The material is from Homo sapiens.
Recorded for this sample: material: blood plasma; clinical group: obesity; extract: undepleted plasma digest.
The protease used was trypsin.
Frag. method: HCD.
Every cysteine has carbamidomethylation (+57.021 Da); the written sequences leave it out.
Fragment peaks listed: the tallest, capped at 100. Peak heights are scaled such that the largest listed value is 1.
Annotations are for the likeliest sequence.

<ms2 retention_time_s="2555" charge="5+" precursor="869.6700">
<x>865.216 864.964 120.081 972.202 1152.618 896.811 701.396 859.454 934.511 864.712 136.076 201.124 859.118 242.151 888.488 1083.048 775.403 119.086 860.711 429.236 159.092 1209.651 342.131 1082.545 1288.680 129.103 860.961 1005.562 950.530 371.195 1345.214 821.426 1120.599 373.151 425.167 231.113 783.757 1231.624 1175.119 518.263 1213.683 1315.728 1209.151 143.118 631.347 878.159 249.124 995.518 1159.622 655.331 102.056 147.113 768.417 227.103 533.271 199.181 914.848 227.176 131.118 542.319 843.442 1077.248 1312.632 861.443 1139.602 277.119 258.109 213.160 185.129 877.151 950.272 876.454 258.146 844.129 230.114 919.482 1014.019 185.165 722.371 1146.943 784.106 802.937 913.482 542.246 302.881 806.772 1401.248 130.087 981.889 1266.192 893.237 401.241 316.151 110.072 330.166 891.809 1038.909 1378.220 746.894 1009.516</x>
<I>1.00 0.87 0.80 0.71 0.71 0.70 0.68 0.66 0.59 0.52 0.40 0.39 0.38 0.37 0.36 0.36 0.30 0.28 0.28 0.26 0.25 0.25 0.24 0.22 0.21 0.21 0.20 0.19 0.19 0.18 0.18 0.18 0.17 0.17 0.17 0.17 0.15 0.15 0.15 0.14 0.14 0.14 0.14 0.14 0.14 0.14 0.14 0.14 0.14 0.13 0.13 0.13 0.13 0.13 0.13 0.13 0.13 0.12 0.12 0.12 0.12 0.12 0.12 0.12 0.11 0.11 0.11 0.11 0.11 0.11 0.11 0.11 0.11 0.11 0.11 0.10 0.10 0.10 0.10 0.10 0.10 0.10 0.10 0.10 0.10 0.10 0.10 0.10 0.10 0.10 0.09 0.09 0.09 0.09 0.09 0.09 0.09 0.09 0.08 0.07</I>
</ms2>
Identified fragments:
102.056  imm. E
110.072  imm. H
120.081  imm. F
159.092  imm. W
242.151  b2
258.146  int LSG
316.151  int DTV
342.131  int PED
371.195  b3
429.236  int DTVL
518.263  b4
542.246  int PEDTV
631.347  b5
655.331  int PEDTVL
701.396  y6
775.403  b7
821.426  y20^3
859.118  y21^3
859.454  y21^3 isotope
876.454  y14^2
888.488  b8
896.811  y22^3
934.511  y23^3
972.202  y24^3
1014.019  y16^2
1038.909  y26^3
1077.248  y27^3
1082.545  y17^2
1083.048  y17^2 isotope
1152.618  y29^3
1231.624  y20^2
1312.632  b12-H2O
1401.248  y23^2
Peptide: IQEFLSGLPEDTVLLLLNAIHFQGFWRNKFDPSLTQR selected as M+1 (moderate, 80%); something else (very low, 20%)